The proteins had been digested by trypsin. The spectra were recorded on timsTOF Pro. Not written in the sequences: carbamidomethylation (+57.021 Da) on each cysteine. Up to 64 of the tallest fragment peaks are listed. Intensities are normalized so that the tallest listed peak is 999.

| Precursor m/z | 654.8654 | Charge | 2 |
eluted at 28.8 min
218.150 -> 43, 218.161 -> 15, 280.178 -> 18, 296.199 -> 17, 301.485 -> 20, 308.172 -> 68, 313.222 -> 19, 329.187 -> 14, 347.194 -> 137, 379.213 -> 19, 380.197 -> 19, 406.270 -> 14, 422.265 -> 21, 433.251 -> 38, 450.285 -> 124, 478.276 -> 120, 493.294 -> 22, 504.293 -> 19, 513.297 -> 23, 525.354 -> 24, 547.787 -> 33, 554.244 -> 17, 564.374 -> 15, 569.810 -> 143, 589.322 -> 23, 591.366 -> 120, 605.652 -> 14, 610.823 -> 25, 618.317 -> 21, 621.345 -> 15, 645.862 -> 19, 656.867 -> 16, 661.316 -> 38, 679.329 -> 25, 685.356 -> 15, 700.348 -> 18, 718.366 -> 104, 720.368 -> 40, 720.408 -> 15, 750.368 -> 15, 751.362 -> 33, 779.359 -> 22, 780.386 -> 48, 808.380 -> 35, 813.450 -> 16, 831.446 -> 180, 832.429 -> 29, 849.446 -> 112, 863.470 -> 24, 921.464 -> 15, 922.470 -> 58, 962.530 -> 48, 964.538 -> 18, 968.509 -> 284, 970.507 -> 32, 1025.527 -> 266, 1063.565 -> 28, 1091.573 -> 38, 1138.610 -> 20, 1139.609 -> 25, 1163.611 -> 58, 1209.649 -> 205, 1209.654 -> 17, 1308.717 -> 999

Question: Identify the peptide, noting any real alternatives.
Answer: VALGHIEELEAK [near certain, 99%]

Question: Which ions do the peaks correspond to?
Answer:
mz,ion
218.150,y2
347.194,y3
589.322,y5
718.366,y6
831.446,y7
968.509,y8
1025.527,y9
1138.610,y10
569.810,y10++
1209.649,y11
478.276,b5
591.366,b6
720.408,b7
849.446,b8
962.530,b9
1091.573,b10
329.187,y3-H2O
700.348,y6-H2O
450.285,a5
645.862,precursor-H2O++
1308.717,precursor
308.172,int(LGH)
1139.609,y10 M+1

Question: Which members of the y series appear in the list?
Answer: y2, y3, y5, y6, y7, y8, y9, y10 and y11.

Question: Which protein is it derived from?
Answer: Transcriptional regulator, MerR family (BruAb1_0216, Q57FF9), residues 83 to 94.

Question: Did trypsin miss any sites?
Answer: It has none.

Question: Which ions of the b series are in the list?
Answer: b5, b6, b7, b8, b9 and b10.